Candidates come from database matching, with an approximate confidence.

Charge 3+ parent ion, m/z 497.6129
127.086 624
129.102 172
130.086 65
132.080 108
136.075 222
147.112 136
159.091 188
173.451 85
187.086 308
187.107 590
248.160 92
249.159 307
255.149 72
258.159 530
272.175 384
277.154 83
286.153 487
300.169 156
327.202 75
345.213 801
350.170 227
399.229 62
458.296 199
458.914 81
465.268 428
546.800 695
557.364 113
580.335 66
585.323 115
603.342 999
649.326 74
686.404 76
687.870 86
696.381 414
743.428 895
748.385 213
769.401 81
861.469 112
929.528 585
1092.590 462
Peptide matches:
* VWIYK[Carboxymethyl]GEVLPTK - 75%
Observed mass: 1489.817 Da
Matched peaks:
603.342,y10 2+
743.428,y7
345.213,y3
546.800,y9 2+
929.528,y8
258.159,a2
286.153,b2
1092.590,y9
465.268,y8 2+
696.381,y11 2+
272.175,WI-CO internal
249.159,IY-CO internal
350.170,YK[Carboxymethyl] internal
136.075,Y immonium
458.296,y4
159.091,W immonium
129.102,y1-H2O
300.169,WI internal
147.112,y1
557.364,y5
248.160,y2
687.870,y11-NH3 2+
277.154,IY internal
686.404,y6
327.202,y3-H2O
130.086,y1-NH3

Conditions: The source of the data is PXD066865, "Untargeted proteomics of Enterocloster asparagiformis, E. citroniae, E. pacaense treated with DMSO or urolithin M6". Sample details: material: cell lysate; treatment: vehicle (DMSO); time: 4 h. Enzymatic digestion was performed using trypsin. The spectra were recorded on Orbitrap Fusion.